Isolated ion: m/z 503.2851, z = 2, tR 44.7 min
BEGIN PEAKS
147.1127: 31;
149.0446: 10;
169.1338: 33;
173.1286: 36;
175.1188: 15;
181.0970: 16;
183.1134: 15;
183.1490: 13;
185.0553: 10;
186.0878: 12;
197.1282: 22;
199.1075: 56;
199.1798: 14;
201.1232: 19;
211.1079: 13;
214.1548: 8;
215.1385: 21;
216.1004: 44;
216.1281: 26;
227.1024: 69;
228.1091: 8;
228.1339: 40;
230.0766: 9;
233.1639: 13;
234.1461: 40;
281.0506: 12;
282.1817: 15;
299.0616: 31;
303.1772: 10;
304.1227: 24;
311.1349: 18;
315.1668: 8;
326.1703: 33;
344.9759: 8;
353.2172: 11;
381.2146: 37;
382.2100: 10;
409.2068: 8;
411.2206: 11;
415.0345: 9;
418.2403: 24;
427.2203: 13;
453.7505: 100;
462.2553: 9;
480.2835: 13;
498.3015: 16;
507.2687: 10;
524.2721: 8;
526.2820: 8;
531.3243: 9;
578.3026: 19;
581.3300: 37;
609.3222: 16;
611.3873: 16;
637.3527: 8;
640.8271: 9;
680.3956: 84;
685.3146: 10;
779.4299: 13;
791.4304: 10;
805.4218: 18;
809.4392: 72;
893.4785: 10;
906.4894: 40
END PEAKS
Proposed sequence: VPEVTVFSK - 99%
PTMs: none
Calculated monoisotopic mass: 1004.5542 Da
Bond coverage: 8 of 8
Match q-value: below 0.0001
Ions assigned: 453.75 (y8^2); 680.40 (y6); 809.44 (y7); 234.15 (y2); 906.49 (y8); 581.33 (y5); 381.21 (y3); 169.13 (a2); 326.17 (b3); 147.11 (y1); 197.13 (b2); 427.22 (PEVT internal); 480.28 (y4); 791.43 (y7-H2O); 526.28 (b5)

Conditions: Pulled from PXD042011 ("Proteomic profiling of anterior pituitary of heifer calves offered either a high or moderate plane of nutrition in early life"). Species: Bos taurus. The enzyme used for digestion was trypsin. Instrument = Q Exactive HF; fragmentation = HCD.